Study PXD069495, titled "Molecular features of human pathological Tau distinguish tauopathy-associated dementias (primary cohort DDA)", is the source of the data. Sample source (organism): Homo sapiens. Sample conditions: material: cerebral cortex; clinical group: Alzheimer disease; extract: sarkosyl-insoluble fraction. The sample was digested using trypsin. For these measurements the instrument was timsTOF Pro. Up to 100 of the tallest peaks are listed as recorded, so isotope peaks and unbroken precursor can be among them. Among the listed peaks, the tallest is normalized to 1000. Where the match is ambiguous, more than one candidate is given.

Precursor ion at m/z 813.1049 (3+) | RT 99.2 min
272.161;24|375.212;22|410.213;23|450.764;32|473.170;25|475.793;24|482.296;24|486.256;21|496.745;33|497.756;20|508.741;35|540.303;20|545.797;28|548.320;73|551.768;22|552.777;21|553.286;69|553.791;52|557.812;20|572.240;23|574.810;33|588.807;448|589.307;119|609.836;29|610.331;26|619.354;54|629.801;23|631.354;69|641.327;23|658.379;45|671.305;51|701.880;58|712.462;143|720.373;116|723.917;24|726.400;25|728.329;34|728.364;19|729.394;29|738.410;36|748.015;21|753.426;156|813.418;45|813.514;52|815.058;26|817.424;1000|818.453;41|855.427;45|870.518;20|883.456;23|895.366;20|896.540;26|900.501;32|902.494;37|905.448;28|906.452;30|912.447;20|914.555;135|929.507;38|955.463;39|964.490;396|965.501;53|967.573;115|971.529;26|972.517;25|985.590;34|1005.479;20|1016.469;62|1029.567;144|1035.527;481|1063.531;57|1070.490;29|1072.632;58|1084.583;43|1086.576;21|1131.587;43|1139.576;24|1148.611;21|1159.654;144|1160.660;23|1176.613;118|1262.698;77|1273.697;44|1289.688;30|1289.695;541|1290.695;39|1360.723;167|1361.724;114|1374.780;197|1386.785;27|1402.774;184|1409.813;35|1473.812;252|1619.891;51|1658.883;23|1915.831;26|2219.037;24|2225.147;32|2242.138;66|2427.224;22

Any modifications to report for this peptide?
Yes. Mods: oxidation on M11 and oxidation on M21.

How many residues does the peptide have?
Number of residues: 22.

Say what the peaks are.
m/z 548.32: y4
m/z 720.37: y6
m/z 817.42: y7
m/z 964.49: y8
m/z 1035.53: y9
m/z 1148.61: y10
m/z 574.81: y10++
m/z 631.35: y11++
m/z 272.16: b3
m/z 482.30: b5
m/z 619.35: b6
m/z 1029.57: b10
m/z 1176.61: b11
m/z 588.81: b11++
m/z 1289.70: b12
m/z 1402.77: b13
m/z 701.88: b13++
m/z 1473.81: b14
m/z 753.43: y7-CH4SO
m/z 971.53: y9-CH4SO
m/z 1131.59: y10-NH3
m/z 1409.81: b14-CH4SO
m/z 1374.78: a13
m/z 589.31: b11++ iso1
m/z 965.50: y8 iso1
m/z 1290.70: b12 iso1

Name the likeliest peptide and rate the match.
1. LASPIHPDVVM[Oxidation]LIAFPGDILM[Oxidation]R (almost certain, 99%)

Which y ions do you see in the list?
y4, y6, y7, y8, y9, y10 and y11.

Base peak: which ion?
The peak at m/z 817.424 is the ion y7, which here means the last 7 residues (PGDILMR), charge 1+.

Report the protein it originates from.
Excitatory amino acid transporter 2 (SLC1A2, P43004), residues 66 to 87.

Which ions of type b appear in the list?
b3, b5, b6, b10, b11, b12, b13 and b14.